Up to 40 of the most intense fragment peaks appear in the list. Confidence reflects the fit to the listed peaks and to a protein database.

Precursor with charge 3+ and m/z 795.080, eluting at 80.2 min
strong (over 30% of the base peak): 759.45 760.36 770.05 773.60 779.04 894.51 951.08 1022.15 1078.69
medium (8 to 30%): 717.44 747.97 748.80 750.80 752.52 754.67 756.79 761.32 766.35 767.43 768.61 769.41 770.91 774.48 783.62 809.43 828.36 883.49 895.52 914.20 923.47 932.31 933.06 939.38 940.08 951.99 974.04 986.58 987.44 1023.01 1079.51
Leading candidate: (cam)-GLIAAIC(cam)AGPTALLAHEVGFGC(cam)K (confidence 0.30)
Observed mass: 2382.218 Da
Peak identities: 779.04: y15 2+, 809.43: b8-H2O, 894.51: y17 2+, 951.08: y18 2+, 1022.15: y20 2+, 1078.69: y21 2+

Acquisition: Digestion enzyme: trypsin. Fragmented by CID. Fragment tolerance: 0.5 m/z.